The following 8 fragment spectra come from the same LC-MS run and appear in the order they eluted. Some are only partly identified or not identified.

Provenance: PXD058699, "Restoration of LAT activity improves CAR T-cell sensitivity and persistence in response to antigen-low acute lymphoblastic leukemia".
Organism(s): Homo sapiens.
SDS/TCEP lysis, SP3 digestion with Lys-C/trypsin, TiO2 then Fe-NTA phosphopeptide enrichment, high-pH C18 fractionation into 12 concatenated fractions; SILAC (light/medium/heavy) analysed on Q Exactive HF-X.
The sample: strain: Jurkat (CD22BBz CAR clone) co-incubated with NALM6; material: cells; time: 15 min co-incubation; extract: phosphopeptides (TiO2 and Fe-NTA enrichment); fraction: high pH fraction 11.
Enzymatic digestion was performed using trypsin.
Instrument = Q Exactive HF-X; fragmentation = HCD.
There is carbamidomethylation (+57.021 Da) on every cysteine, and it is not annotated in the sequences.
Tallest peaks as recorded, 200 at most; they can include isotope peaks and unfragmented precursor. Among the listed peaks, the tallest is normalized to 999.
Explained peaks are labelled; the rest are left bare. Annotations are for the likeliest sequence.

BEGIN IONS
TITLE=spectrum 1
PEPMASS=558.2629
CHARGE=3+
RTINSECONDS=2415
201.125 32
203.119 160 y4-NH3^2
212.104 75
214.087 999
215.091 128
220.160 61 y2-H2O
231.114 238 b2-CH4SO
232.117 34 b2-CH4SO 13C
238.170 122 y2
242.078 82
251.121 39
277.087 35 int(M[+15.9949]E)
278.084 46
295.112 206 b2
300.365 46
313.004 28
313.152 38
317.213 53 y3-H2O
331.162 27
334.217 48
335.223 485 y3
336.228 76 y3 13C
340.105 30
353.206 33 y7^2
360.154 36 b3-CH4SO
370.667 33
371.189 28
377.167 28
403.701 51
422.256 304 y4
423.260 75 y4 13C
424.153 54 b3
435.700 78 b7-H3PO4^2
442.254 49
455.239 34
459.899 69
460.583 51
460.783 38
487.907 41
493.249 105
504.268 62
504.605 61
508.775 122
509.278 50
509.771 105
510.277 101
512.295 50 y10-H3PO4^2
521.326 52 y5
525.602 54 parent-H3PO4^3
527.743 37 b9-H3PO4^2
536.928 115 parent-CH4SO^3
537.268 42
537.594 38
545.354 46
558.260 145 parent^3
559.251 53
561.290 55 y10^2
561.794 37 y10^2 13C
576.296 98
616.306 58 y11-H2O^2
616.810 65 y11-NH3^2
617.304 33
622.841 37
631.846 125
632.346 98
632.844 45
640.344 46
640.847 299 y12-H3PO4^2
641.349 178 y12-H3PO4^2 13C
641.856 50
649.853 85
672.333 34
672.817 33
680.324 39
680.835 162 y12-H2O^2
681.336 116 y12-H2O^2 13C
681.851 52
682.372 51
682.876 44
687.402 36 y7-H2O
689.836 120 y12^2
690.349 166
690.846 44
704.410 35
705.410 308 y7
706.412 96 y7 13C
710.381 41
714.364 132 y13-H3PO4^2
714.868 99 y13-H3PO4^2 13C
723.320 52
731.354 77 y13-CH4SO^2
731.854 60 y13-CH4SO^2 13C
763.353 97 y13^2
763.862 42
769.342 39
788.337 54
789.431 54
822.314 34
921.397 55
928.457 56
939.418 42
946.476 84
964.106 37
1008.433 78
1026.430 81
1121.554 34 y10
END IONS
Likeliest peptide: FM[+15.9949]EQSR[+6.0201]S[+79.9663]PSVSPSK[+4.0251] (80%); alternatively FM[+15.9949]EQS[+79.9663]R[+6.0201]SPSVSPSK[+4.0251] (15%)
The doubt is over which residue is modified.

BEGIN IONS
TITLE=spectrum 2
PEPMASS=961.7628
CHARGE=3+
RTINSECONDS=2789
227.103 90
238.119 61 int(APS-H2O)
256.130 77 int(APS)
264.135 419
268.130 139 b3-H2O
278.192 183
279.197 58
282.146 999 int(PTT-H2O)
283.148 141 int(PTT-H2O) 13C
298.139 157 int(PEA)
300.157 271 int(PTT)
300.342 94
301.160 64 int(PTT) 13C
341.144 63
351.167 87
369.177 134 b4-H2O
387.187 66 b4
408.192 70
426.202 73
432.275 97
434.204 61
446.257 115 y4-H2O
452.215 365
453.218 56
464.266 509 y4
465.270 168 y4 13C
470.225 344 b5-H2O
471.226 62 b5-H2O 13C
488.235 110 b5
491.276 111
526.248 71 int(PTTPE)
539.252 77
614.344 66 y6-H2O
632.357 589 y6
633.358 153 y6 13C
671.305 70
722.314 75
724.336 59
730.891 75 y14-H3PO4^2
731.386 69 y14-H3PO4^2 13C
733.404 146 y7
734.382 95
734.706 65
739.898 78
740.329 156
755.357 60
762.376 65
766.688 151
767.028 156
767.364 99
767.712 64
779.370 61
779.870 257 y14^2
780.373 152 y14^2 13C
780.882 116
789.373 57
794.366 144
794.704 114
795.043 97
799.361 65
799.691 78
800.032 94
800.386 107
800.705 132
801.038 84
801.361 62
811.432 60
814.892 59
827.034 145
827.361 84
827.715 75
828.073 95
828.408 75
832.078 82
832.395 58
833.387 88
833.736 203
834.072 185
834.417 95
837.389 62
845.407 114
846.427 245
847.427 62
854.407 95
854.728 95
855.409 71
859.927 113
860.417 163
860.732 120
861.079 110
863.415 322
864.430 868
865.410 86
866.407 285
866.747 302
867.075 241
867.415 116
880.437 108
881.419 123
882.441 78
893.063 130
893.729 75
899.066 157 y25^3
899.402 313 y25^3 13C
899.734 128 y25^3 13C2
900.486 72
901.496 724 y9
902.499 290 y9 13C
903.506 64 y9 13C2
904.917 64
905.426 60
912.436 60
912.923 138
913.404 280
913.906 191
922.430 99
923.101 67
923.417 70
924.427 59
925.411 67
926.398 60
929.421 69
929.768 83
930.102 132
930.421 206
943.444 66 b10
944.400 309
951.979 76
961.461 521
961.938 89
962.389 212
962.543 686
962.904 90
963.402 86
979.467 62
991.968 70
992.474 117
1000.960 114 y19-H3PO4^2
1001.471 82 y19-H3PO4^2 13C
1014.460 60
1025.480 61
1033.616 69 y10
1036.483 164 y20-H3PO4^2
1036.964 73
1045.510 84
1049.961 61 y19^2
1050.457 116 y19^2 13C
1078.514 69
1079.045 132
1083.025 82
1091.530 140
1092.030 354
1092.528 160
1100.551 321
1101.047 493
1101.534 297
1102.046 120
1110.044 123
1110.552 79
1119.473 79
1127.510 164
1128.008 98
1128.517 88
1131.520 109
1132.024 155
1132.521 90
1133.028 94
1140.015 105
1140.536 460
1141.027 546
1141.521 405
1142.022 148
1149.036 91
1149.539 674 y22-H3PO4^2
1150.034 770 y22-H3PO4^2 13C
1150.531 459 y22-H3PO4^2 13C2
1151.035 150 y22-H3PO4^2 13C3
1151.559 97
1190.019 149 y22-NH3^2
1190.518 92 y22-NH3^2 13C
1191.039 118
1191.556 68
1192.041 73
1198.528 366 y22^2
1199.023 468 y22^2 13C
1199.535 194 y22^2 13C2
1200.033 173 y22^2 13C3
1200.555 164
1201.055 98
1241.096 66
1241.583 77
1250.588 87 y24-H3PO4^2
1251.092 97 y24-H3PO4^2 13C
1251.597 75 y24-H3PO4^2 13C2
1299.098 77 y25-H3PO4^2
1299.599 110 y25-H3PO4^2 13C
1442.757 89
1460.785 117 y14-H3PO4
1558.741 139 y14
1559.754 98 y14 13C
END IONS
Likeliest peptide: TSPTTPEASATNS[+79.9663]PCTS[+79.9663]K[+4.0251]PATPAPSEK[+4.0251] (35%); alternatively TSPTTPEASATNS[+79.9663]PCT[+79.9663]SK[+4.0251]PATPAPSEK[+4.0251] (25%); alternatively TSPTTPEAS[+79.9663]ATNSPCTS[+79.9663]K[+4.0251]PATPAPSEK[+4.0251] (10%); alternatively TSPTTPEAS[+79.9663]ATNSPCT[+79.9663]SK[+4.0251]PATPAPSEK[+4.0251] (5%)
The doubt is over which residue is modified.

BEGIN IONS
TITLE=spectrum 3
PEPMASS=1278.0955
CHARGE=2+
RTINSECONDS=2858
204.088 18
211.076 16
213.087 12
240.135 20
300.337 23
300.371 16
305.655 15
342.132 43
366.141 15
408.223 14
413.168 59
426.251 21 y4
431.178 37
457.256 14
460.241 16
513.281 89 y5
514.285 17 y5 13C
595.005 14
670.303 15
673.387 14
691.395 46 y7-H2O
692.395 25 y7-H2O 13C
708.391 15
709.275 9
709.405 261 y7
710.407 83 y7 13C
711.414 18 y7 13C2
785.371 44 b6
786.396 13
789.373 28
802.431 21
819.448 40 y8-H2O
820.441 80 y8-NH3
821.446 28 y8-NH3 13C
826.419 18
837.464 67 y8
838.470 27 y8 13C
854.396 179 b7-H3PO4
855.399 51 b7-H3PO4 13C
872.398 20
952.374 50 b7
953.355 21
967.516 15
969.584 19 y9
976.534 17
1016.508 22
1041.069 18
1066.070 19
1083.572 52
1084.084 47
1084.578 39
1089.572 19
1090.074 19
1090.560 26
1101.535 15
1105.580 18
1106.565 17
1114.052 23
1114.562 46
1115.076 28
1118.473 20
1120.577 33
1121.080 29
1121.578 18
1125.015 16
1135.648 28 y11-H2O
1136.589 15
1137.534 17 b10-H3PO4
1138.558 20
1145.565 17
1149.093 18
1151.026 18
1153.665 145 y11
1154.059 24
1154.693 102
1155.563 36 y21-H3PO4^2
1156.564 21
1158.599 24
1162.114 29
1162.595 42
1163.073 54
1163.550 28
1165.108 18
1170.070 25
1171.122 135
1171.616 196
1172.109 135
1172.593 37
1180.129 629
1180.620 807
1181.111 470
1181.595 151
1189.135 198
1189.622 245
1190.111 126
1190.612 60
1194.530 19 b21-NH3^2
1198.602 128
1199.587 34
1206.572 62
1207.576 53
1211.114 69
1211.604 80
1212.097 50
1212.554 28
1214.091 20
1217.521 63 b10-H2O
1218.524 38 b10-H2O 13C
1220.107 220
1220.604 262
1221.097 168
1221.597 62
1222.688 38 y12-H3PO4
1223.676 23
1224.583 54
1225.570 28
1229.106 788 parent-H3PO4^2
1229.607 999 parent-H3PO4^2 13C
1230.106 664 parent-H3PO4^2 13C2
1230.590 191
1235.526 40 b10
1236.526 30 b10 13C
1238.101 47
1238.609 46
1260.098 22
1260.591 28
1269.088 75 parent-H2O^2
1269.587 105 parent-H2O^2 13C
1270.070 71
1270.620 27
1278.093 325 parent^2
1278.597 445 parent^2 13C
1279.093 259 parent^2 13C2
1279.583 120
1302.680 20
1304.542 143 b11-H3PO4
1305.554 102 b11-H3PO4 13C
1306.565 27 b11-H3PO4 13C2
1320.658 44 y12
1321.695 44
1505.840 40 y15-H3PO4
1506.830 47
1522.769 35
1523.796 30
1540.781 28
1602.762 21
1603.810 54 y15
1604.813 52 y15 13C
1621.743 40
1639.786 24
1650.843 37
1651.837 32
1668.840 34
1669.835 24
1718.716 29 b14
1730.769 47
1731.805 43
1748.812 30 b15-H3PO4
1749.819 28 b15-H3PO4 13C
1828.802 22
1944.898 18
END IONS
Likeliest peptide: FMEQSR[+6.0201]S[+79.9663]PSVS[+79.9663]PSK[+4.0251]QPVSTSSK[+4.0251] (95%)
Cleavages seen: 9 of 21
Order not shown by the fragments: F1-R6, P8-V10, P12-S13, P16-V17, T19-K22

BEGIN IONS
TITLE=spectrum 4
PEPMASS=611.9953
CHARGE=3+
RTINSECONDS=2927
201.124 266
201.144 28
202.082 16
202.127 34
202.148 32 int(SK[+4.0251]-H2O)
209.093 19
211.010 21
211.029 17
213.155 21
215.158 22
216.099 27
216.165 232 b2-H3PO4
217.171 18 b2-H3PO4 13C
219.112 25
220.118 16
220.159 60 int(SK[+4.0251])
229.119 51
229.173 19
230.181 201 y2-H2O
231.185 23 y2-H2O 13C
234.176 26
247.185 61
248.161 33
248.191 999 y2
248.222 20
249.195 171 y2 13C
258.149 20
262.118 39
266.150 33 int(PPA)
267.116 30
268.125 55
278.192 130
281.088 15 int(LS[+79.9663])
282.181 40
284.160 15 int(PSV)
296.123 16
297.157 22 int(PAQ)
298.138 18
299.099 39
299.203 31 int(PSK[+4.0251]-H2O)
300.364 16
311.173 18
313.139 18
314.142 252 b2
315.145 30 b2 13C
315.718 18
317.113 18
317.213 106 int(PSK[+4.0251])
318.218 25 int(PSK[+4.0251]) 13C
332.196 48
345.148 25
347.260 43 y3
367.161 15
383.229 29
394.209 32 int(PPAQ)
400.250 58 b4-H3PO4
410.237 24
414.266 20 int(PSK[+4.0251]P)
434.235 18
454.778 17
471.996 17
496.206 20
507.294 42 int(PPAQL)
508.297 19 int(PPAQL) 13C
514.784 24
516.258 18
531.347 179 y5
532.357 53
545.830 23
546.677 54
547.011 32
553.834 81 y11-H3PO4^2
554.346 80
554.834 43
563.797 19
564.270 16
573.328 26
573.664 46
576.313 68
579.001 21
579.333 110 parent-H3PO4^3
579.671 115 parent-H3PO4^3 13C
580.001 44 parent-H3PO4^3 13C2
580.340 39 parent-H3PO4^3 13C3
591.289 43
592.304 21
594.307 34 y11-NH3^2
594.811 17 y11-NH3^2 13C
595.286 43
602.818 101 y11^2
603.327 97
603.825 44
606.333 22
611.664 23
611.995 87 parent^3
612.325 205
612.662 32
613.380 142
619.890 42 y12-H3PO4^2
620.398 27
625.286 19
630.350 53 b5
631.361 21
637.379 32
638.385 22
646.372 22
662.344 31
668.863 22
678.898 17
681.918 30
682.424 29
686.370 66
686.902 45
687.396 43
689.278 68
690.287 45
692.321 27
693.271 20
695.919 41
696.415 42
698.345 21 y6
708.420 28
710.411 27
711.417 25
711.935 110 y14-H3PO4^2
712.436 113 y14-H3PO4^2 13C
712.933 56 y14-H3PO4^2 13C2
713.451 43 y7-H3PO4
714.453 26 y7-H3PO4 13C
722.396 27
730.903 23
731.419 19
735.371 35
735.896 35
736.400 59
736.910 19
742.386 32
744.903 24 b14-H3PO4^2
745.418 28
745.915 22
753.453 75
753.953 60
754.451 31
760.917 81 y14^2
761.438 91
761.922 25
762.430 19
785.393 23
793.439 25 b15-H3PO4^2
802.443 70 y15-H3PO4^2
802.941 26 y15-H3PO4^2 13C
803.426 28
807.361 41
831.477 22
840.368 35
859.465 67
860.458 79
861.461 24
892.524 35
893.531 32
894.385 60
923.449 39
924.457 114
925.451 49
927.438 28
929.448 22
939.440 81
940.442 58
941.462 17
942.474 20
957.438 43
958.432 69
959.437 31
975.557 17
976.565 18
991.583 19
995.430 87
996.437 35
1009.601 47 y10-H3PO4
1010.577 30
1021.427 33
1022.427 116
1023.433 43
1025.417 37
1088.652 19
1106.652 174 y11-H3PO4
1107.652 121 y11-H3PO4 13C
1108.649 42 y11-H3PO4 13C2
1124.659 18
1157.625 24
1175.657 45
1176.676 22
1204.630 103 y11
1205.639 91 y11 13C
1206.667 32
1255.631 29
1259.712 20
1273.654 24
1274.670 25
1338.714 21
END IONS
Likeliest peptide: K[+4.0251]T[+79.9663]PSK[+4.0251]PPAQLS[+79.9663]PSVPK[+4.0251] (99%)
Cleavages seen: 6 of 15
Order not shown by the fragments: K1-T2, P3-K5, P6-L10, P12-S13, P15-K16

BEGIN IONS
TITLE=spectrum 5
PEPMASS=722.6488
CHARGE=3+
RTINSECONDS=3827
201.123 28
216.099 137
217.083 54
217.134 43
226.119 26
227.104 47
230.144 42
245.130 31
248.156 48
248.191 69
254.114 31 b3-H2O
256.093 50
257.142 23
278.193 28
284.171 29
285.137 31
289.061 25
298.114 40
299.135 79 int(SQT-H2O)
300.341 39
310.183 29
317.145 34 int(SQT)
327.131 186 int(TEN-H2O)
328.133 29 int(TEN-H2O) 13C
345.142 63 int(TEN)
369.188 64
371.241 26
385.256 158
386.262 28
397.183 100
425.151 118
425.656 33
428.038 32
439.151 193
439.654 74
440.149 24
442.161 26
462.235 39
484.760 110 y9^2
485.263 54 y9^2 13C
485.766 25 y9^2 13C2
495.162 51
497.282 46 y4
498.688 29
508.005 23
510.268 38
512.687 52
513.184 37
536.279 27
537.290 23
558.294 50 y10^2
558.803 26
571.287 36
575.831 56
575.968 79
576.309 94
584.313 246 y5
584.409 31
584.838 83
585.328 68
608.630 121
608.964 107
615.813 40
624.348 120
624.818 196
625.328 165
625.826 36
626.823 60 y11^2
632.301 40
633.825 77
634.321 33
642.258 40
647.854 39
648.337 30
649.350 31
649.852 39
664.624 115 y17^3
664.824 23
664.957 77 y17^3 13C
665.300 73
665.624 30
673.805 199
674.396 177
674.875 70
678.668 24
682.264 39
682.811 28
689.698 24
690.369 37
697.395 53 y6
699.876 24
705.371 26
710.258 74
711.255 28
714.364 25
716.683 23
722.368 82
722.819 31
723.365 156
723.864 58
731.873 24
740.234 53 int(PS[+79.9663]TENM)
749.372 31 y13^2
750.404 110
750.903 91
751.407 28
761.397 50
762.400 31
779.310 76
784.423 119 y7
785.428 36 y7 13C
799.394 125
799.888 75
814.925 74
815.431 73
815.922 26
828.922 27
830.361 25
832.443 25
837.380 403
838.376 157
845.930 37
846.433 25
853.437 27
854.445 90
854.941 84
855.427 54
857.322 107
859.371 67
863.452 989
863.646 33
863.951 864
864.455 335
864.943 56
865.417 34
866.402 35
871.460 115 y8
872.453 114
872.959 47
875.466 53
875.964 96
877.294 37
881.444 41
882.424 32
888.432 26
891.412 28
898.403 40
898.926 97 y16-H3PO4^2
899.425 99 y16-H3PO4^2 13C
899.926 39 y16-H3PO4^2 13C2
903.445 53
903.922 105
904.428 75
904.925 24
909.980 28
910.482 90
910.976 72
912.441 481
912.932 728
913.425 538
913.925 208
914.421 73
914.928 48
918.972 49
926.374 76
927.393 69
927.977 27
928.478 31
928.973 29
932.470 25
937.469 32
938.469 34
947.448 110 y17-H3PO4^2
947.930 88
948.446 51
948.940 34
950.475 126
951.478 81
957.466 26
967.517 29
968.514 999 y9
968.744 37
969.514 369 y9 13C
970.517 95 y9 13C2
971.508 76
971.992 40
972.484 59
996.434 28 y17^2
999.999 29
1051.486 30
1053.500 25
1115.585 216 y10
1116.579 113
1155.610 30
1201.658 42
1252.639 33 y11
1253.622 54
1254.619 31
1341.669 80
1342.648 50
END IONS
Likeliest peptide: SSPS[+79.9663]TENMHFPSSISSQTR[+6.0201] (60%); alternatively SSPST[+79.9663]ENMHFPSSISSQTR[+6.0201] (35%)
The doubt is over which residue is modified.

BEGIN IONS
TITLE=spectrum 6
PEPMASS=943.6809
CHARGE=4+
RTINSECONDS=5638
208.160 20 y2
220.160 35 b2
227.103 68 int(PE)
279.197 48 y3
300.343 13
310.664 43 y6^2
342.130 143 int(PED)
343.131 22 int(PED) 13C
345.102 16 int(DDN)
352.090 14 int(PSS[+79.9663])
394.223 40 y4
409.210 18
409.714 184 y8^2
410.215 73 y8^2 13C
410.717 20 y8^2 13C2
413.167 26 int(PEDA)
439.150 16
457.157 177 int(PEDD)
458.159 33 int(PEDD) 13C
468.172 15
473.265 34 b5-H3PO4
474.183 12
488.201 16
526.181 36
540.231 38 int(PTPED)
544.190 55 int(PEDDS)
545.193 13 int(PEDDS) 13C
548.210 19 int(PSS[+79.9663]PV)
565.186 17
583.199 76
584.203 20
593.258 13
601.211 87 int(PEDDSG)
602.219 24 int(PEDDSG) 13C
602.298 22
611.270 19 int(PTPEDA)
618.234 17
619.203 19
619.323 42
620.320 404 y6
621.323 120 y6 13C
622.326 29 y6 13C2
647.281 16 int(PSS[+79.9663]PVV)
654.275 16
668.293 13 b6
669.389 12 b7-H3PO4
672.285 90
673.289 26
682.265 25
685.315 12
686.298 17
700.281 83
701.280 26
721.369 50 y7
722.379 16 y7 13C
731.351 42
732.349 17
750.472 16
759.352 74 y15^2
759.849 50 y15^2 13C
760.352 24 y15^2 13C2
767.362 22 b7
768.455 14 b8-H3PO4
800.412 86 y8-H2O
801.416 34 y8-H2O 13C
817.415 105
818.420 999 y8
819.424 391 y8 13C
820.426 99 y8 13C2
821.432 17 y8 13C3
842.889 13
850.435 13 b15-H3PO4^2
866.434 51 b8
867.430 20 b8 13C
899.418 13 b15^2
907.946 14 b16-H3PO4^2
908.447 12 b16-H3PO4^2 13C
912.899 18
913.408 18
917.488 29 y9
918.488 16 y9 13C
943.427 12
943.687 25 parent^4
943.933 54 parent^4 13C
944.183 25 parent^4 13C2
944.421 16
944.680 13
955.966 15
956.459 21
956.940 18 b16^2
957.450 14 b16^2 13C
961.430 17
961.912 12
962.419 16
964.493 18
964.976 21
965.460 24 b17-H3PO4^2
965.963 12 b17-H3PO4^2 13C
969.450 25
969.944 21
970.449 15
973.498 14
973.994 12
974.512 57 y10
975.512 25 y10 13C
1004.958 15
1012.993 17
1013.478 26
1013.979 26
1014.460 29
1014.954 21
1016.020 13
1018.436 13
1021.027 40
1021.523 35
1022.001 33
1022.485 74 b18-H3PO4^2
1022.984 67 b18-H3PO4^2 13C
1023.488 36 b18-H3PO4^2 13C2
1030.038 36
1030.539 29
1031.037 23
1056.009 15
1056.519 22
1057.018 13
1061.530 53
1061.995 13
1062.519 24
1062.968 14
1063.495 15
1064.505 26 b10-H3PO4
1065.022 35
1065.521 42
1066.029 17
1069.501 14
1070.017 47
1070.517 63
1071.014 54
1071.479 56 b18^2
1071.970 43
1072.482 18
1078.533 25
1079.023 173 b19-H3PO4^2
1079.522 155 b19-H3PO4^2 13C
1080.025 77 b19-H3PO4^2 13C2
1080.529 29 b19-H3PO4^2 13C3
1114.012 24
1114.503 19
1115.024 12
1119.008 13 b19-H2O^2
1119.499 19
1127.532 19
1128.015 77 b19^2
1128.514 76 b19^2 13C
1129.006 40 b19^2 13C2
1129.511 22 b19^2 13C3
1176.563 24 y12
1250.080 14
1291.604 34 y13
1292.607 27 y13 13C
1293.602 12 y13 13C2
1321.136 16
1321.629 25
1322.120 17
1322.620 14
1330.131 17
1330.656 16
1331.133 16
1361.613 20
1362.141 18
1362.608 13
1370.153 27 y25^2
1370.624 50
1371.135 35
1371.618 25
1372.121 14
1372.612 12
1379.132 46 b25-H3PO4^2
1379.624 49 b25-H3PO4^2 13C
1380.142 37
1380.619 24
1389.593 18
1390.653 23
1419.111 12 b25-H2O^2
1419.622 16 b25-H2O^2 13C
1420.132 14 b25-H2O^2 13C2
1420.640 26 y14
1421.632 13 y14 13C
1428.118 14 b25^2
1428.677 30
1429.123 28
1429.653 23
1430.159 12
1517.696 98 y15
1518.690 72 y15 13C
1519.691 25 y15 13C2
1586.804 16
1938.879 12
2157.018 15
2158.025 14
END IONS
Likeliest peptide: SK[+4.0251]PSS[+79.9663]PVVS[+79.9663]EK[+4.0251]EFNLDDNIPEDDSGVPTPEDAGK[+4.0251] (70%); alternatively SK[+4.0251]PS[+79.9663]SPVVS[+79.9663]EK[+4.0251]EFNLDDNIPEDDSGVPTPEDAGK[+4.0251] (25%)
The doubt is over which residue is modified.

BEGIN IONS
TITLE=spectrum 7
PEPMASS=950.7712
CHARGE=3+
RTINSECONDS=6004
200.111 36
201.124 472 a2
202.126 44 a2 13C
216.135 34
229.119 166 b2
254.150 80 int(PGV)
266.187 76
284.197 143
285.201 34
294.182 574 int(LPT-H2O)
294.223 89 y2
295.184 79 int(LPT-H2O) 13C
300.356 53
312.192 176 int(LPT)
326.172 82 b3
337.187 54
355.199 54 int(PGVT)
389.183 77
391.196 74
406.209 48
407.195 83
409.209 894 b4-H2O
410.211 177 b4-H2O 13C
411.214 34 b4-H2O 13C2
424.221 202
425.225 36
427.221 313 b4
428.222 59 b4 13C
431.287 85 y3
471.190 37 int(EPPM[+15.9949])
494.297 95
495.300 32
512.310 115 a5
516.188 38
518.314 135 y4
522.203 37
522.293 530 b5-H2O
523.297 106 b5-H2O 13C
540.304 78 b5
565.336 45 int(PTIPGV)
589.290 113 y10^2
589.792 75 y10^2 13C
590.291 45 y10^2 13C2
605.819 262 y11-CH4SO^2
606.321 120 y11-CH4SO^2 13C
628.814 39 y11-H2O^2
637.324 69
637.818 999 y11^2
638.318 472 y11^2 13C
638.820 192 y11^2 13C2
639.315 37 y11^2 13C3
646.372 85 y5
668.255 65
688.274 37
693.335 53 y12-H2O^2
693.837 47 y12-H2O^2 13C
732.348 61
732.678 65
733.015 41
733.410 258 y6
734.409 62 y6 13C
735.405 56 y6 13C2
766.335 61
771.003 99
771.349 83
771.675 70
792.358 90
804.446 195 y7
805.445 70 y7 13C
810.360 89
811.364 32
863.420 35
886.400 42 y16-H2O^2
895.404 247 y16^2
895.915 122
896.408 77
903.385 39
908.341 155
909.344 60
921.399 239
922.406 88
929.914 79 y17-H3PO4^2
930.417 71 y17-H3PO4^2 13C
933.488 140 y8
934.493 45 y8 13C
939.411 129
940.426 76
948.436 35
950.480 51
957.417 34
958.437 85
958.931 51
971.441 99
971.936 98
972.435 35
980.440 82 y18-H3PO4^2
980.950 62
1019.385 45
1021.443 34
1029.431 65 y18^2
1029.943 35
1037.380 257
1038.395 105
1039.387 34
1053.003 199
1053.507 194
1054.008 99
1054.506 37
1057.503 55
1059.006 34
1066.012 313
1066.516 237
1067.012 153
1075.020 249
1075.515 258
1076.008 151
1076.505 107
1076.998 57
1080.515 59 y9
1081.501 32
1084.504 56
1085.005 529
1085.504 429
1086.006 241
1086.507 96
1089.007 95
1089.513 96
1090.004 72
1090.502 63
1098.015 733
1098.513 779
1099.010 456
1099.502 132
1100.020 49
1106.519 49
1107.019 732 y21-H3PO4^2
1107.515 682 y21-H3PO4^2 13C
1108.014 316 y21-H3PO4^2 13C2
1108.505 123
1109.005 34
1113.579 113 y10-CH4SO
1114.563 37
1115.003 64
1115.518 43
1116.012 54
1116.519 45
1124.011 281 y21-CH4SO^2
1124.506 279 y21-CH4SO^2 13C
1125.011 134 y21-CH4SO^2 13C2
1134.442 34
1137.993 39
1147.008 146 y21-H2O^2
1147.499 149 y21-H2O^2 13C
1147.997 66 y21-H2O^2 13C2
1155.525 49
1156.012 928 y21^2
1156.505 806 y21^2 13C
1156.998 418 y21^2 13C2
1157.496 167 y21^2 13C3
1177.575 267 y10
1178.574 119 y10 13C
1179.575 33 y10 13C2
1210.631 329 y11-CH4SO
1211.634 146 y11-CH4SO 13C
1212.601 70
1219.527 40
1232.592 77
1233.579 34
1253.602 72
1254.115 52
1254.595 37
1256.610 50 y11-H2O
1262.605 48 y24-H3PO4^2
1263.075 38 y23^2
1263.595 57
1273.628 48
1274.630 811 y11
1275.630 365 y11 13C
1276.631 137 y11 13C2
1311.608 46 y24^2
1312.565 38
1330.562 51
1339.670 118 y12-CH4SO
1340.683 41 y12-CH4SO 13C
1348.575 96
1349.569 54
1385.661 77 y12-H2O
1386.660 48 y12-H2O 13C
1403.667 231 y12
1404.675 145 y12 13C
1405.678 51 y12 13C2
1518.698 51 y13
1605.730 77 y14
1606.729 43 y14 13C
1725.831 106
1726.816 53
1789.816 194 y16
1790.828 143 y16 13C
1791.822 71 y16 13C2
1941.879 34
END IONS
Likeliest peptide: DLPTIPGVTS[+79.9663]PSSDEPPM[+15.9949]EASQSHLR[+6.0201] (95%)
Cleavages seen: 19 of 25
Order not shown by the fragments: D1-L2, P6-V8, T9-S10, P11-S12, L25-R26

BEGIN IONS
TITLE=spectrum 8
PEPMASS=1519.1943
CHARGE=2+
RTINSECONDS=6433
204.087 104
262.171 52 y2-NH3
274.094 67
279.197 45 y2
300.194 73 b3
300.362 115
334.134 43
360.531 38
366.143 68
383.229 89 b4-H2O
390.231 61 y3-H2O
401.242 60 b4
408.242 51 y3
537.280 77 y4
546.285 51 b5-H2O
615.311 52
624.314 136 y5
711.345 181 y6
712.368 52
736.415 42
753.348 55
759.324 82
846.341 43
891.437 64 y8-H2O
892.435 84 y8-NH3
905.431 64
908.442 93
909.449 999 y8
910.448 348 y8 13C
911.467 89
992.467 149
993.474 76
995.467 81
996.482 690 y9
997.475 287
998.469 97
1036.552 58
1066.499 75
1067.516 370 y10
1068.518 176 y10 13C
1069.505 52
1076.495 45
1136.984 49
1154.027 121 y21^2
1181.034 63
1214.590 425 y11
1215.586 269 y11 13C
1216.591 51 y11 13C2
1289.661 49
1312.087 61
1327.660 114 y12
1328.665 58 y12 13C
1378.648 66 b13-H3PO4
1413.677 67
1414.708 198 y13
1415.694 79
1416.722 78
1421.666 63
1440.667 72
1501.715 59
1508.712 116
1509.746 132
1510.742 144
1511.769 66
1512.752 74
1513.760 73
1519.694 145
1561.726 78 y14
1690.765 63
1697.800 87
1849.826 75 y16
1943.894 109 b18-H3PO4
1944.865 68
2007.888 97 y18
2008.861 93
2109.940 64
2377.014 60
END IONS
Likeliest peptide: SVITYS[+79.9663]PTTGTCQM[+15.9949]SLFASPTSSEEQK[+4.0251] (90%)
Cleavages seen: 17 of 26
Order not shown by the fragments: S1-I3, Y5-S6, P7-T9, G10-T11, C12-Q13, P20-T21, Q26-K27